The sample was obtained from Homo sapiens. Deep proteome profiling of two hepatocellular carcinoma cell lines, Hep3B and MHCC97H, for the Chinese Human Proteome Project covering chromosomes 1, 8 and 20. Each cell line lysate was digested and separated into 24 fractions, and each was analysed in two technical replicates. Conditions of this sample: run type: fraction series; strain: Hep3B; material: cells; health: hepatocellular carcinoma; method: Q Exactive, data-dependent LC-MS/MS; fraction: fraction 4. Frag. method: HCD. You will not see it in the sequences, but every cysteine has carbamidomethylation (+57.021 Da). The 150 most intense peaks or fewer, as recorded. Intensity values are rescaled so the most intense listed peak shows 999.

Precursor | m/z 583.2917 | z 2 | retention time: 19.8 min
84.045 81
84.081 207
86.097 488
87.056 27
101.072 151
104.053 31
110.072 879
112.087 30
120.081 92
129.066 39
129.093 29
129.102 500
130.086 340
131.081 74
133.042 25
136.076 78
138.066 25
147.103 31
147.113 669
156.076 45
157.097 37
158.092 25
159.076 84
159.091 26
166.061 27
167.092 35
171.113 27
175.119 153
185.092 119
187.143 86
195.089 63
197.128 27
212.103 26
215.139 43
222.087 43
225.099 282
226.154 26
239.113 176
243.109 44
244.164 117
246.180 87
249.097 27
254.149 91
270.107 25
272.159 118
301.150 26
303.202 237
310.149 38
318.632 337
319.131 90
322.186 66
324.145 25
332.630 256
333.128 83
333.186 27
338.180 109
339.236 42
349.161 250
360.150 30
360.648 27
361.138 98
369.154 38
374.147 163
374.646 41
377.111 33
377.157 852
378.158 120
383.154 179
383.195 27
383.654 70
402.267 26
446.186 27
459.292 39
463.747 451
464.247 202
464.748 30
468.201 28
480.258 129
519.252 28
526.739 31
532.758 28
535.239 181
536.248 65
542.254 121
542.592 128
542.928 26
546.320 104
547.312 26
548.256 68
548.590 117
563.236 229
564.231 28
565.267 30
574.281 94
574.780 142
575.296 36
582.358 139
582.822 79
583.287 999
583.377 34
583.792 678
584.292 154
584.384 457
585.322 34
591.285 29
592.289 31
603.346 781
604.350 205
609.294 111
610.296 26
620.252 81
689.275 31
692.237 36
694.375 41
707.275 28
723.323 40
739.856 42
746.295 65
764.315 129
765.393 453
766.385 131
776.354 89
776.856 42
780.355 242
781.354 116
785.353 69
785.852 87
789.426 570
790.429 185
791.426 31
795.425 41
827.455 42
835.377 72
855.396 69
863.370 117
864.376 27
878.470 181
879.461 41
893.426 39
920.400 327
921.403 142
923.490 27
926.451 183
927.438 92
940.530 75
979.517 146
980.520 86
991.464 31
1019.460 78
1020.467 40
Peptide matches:
1. (-17.03)-QQHWGSGVGVK (almost certain, 99%)
Explained intensity: 56% | Bonds covered: 9 of 10 | Taxon: Homo sapiens | Precursor neutral mass: 1164.569 Da | Order not fixed by the main ion series: Q1-Q2
Labelled peaks: 583.29 -> precursor++, 110.07 -> H immonium, 377.16 -> b3, 603.35 -> y7, 583.79 -> precursor++ M+1, 147.11 -> y1, 789.43 -> y8, 129.10 -> y1-H2O, 463.75 -> y9++, 130.09 -> y1-NH3, 920.40 -> b9, 349.16 -> a3, 303.20 -> y3, 563.24 -> b4, 84.08 -> K-NH3 immonium, 604.35 -> y7 M+1, 464.25 -> y9++ M+1, 790.43 -> y8 M+1, 535.24 -> a4, 374.15 -> b7-NH3++, 584.29 -> precursor++ M+2, 101.07 -> Q immonium, 574.78 -> precursor-NH3++, 921.40 -> b9 M+1, 764.32 -> b7, 378.16 -> b3 M+1, 863.37 -> b8, 546.32 -> y6, 574.28 -> precursor-H2O++, 246.18 -> y2, 620.25 -> b5, 84.05 -> a1, 1019.46 -> b10, 746.30 -> b7-H2O, 222.09 -> b2-H2O, 374.65 -> b7-NH3++ M+1, 1020.47 -> b10 M+1, 459.29 -> y5, 157.10 -> int GV, 791.43 -> y8 M+2, 689.28 -> b6-H2O, 464.75 -> y9++ M+2, 468.20 -> int HWGS, 864.38 -> b8 M+1, 301.15 -> int GSGV, 159.09 -> W immonium, 402.27 -> y4, 212.10 -> a2, 324.15 -> int HW